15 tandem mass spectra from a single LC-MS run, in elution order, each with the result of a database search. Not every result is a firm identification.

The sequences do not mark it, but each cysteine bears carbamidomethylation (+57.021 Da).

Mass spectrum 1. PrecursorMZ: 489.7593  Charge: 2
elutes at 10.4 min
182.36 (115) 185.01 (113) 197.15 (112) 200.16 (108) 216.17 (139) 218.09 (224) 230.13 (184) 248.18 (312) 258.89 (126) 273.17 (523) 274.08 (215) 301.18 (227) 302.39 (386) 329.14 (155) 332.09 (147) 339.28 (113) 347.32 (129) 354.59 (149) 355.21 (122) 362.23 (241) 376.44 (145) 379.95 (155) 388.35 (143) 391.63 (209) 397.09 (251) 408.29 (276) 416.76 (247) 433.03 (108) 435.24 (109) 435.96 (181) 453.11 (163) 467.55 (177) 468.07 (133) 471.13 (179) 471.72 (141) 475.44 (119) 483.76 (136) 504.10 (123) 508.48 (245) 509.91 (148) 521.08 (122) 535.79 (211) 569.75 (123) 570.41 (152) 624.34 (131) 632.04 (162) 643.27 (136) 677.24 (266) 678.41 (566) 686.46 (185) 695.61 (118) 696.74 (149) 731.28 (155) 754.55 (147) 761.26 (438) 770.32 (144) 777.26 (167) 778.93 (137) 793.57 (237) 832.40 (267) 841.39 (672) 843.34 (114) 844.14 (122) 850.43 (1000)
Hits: unassigned

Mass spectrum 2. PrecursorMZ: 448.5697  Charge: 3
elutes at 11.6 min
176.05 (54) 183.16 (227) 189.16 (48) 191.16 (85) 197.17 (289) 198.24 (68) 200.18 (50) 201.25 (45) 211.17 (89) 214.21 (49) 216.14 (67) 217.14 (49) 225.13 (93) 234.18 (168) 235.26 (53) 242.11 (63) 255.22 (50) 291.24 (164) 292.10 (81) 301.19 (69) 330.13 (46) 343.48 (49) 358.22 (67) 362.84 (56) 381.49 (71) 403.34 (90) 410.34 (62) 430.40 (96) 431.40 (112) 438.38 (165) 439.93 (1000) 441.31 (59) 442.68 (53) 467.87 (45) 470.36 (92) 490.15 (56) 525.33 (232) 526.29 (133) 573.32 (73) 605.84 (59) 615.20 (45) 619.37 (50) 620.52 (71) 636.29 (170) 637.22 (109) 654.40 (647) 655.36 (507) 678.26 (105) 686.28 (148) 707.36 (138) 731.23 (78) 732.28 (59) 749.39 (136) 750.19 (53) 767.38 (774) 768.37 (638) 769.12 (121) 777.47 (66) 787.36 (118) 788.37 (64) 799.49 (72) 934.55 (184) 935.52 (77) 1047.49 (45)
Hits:
* KAPIFTSEHGEK (about even)
Explained peaks: 183.16: b2-NH3, 200.18: b2, 410.34: b4, 467.87: y8 2+, 470.36: y4, 686.28: y6, 787.36: y7, 788.37: y7 isotope, 934.55: y8, 935.52: y8 isotope, 1047.49: y9

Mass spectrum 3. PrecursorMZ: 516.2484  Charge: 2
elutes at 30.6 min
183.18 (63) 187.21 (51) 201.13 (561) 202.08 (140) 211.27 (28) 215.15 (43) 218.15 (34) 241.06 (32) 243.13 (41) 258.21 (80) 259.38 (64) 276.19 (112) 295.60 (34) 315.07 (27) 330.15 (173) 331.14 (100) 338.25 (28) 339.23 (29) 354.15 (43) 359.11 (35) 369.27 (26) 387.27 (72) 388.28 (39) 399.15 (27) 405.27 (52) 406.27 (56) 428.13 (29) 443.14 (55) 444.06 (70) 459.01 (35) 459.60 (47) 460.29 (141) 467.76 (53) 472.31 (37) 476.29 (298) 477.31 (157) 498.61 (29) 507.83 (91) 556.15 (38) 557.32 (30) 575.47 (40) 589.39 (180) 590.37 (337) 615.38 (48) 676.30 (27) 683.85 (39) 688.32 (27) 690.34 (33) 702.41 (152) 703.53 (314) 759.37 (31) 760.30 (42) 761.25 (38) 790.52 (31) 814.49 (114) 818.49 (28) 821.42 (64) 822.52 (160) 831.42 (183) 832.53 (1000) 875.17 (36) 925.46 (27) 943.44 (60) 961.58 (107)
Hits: no peptide assigned

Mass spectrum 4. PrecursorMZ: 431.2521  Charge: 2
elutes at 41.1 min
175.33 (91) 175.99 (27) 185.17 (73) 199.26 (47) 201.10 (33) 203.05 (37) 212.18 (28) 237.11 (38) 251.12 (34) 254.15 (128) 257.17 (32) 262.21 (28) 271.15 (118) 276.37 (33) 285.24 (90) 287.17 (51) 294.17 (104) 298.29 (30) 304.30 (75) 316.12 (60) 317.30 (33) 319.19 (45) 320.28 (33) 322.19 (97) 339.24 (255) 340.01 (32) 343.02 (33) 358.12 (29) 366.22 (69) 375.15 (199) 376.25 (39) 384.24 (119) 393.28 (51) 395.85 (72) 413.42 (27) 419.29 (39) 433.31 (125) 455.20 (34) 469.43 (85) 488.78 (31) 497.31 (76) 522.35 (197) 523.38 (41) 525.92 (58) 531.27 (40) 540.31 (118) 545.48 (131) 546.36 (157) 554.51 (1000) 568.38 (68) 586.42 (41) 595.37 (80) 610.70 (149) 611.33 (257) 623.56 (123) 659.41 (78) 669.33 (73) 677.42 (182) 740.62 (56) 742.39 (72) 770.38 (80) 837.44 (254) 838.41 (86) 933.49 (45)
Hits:
* ALHFVFK (highly likely)
Chemical formula: C44H64N10O8; Calculated mass: 860.4909 Da; Species: Mus musculus
Explained peaks: 185.17: b2, 271.15: y4 2+, 294.17: y2 or a3, 304.30: b3-H2O, 322.19: b3, 339.24: y5 2+, 375.15: y3-H2O, 393.28: y3, 522.35: y4-H2O, 540.31: y4, 568.38: b5, 659.41: y5-H2O, 677.42: y5

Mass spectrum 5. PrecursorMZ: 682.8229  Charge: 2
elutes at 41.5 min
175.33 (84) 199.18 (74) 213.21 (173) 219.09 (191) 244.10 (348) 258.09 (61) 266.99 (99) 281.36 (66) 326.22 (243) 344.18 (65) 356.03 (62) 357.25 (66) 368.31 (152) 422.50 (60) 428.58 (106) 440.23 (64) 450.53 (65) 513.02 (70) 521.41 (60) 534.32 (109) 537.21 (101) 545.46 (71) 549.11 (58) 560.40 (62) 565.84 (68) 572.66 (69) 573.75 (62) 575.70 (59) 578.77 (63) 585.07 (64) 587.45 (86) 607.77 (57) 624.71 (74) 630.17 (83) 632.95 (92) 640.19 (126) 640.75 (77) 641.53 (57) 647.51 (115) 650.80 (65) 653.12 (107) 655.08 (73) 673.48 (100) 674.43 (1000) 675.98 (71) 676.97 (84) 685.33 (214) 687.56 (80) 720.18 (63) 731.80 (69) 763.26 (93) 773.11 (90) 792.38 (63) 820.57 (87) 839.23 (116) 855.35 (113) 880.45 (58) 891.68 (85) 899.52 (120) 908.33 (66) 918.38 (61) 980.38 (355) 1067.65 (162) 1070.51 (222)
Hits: unknown

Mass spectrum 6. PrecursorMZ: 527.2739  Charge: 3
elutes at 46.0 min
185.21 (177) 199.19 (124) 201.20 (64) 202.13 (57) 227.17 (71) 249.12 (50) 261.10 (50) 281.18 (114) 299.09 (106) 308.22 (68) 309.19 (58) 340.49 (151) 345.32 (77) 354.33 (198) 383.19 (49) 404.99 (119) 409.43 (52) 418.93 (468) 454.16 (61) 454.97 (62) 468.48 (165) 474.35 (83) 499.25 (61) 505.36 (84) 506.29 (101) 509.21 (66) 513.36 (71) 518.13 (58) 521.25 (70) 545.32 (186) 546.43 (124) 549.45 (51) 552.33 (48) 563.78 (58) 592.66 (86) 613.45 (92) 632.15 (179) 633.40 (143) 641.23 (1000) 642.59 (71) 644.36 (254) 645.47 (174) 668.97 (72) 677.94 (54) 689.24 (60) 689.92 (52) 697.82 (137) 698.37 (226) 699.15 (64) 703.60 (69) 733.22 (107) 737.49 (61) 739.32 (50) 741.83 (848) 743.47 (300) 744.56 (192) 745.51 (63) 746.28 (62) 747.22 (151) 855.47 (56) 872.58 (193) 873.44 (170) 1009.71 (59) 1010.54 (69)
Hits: unassigned

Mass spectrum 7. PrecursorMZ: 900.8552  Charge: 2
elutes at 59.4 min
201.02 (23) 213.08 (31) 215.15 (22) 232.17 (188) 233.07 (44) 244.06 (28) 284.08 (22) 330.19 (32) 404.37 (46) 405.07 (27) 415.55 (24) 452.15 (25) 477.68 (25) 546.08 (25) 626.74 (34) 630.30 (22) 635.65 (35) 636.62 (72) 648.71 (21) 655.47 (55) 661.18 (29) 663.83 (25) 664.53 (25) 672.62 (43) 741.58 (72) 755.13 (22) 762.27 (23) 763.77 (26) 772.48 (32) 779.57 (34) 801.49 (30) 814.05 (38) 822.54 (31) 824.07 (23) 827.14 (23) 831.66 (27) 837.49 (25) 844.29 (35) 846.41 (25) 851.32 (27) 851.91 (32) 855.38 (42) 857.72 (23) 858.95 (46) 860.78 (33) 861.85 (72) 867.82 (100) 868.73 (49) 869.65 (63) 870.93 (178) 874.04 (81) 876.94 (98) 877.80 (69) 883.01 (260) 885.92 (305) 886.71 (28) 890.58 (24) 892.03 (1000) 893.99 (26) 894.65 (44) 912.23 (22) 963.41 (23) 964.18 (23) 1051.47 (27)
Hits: unidentified

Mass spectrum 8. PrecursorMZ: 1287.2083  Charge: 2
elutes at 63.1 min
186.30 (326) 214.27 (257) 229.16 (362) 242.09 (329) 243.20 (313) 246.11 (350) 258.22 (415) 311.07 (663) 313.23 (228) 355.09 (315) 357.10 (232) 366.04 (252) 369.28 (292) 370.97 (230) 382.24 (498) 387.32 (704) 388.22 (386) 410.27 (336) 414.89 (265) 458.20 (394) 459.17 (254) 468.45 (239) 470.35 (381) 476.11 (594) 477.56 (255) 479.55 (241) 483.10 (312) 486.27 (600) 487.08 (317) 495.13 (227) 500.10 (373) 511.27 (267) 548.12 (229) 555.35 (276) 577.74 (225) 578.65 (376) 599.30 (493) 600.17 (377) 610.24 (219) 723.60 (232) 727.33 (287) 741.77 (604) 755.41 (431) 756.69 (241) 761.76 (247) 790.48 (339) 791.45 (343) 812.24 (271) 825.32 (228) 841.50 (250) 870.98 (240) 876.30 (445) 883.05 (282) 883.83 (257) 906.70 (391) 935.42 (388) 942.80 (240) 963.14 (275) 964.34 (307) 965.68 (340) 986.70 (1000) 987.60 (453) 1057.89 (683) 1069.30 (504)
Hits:
* VVAVTRTNSDLVSLAKEVSQMVAR (about even)
Explained peaks: 242.09: a3, 246.11: y2, 369.28: b4, 458.20: y4-H2O, 470.35: b5, 476.11: y4, 727.33: b7, 790.48: y7, 841.50: b8

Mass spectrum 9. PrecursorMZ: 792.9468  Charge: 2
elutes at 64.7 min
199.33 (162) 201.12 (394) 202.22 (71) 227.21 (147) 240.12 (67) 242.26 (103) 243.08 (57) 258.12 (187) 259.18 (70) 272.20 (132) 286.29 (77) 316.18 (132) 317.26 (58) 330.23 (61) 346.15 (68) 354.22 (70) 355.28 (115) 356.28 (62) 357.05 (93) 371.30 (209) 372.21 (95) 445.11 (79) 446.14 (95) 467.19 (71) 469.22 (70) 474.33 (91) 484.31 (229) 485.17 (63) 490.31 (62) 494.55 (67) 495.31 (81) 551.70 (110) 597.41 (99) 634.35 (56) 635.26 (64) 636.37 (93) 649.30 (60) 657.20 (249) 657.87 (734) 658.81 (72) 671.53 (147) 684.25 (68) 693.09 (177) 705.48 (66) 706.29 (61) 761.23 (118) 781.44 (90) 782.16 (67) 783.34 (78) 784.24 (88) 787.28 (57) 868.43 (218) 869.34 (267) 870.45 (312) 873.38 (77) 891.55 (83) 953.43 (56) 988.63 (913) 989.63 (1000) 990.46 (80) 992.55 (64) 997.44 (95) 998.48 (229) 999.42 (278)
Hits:
* ILQELPSVSQETLK (more likely than not)
Explained peaks: 199.33: a2, 227.21: b2, 242.26: y2-H2O, 355.28: b3, 467.19: b4-NH3, 484.31: b4, 485.17: b4 isotope, 490.31: y4, 597.41: b5, 705.48: y6, 781.44: b7, 784.24: prec-H2O 2+, 891.55: y8, 988.63: y9

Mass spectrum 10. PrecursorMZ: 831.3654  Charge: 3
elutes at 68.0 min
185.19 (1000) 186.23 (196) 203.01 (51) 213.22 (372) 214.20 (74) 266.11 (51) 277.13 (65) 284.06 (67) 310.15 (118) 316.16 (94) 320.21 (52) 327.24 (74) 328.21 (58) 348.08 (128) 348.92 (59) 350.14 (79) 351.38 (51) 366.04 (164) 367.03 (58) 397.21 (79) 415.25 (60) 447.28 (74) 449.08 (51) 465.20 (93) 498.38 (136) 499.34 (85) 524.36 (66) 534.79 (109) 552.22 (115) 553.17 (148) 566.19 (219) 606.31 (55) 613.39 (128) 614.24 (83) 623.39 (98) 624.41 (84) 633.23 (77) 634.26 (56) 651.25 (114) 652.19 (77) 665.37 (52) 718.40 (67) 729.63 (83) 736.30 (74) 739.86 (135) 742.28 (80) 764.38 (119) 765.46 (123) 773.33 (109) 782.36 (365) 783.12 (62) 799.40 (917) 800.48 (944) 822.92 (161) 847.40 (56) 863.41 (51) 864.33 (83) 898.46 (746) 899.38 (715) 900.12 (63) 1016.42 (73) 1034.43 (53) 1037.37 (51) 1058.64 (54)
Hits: unknown

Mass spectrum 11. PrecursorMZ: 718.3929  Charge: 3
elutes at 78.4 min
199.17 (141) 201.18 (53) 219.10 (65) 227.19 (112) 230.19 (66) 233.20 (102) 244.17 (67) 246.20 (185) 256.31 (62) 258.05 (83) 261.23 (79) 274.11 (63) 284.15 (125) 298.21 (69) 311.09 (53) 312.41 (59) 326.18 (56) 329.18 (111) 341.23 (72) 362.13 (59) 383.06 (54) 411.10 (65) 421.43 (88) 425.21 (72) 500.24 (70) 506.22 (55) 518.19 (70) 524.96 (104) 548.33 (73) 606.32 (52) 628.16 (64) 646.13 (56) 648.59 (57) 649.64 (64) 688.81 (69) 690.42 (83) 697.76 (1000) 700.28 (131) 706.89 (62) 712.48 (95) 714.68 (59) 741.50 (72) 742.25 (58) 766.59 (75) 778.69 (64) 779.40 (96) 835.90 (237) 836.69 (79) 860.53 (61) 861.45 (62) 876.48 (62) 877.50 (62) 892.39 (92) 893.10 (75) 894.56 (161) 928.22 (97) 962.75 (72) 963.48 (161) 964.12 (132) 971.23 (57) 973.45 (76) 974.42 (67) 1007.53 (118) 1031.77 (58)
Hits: no reliable match

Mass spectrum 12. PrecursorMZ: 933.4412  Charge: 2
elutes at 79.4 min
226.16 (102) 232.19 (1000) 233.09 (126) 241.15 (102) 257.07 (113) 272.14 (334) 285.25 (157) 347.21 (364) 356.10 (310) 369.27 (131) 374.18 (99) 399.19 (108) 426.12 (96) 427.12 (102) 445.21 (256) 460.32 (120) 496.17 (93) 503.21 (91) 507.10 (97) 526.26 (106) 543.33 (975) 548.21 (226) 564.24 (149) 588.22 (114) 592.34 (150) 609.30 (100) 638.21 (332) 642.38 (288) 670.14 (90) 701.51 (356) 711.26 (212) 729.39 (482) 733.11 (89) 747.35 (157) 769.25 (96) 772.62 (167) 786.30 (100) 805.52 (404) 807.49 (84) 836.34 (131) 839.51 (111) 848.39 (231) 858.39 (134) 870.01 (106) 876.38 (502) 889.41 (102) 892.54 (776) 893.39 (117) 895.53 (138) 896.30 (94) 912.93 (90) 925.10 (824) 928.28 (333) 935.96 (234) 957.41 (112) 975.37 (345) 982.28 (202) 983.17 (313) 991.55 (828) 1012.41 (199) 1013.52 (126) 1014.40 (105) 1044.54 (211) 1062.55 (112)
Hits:
* EEDAFHFVSYVPVNGR (about even)
Explained peaks: 232.19: y2, 241.15: b2-H2O, 356.10: b3-H2O, 374.18: b3, 427.12: b4-H2O, 445.21: b4 or y4, 564.24: a5, 592.34: b5, 638.21: y11 2+, 711.26: b6-H2O, 729.39: b6, 848.39: a7, 858.39: b7-H2O, 876.38: b7, 957.41: b8-H2O, 975.37: b8, 1044.54: b9-H2O, 1062.55: b9

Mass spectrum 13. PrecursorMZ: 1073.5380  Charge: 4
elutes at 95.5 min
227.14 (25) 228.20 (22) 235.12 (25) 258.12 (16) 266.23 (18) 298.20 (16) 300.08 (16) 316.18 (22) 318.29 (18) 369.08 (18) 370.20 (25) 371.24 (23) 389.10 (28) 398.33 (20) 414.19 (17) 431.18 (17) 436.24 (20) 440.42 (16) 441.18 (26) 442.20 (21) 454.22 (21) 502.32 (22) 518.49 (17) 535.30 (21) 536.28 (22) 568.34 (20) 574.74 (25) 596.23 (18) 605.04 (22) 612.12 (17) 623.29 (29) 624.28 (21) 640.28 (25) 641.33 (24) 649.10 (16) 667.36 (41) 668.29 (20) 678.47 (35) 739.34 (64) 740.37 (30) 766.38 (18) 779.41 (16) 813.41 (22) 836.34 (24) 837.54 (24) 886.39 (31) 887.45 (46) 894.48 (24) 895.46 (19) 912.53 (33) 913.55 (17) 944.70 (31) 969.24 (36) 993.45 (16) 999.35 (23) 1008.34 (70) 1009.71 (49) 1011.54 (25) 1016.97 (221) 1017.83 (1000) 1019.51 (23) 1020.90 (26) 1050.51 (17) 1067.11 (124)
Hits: no peptide assigned

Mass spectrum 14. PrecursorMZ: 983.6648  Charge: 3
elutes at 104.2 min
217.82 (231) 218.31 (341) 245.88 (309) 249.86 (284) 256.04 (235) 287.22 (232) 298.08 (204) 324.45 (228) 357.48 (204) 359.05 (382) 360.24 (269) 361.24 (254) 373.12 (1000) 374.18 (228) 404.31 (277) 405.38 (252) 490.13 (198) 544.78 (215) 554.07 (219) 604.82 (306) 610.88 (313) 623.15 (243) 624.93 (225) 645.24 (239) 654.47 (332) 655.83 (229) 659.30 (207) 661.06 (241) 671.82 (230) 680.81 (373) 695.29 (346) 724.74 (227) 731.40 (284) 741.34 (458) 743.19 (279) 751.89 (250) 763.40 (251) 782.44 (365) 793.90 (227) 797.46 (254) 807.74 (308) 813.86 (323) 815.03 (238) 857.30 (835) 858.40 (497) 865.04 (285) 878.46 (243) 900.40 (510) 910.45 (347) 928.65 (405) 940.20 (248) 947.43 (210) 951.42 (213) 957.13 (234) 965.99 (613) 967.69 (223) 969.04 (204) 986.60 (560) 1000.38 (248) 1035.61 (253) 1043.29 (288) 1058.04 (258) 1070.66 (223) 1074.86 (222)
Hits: unknown

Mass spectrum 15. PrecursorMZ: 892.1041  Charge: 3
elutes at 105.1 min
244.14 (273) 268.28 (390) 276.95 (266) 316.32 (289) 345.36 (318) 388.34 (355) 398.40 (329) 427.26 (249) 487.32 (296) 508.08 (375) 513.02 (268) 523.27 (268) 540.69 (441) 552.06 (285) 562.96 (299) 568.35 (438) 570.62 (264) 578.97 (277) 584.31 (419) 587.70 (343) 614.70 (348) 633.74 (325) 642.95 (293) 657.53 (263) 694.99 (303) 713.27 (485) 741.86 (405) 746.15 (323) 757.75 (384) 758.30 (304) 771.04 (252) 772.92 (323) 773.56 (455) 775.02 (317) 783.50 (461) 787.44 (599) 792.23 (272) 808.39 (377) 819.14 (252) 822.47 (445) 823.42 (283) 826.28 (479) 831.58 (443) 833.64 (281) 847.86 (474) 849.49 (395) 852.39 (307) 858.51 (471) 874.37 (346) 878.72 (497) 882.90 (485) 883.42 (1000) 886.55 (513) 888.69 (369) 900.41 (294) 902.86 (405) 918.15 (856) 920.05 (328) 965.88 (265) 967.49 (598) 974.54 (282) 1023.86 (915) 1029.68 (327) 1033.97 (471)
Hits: no peptide assigned

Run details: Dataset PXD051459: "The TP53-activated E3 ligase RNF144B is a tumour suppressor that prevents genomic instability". The sample was obtained from Mus musculus. The study asks which proteins the TP53 target E3 ubiquitin ligase RNF144B controls during suppression of transformation. Oncogene-expressing (E1A and HRas G12V) mouse embryonic fibroblasts carrying a control shRNA against Renilla luciferase or an shRNA against Rnf144b were compared by label-free steady-state proteomics in three biological replicates each. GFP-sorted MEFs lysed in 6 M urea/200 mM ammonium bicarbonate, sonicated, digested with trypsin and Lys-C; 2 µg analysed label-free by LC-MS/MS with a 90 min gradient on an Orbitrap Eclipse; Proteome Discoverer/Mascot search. Sample details: material: oncogene-expressing (E1A, HRas G12V) mouse embryonic fibroblasts; genotype: Rnf144b knockdown (shRNA); medium: DMEM with 10% FBS. Proteins were cut into peptides with trypsin. For these measurements the instrument was Orbitrap Eclipse and fragmentation was done by HCD. MS2 resolution: low (0.5 m/z tolerance).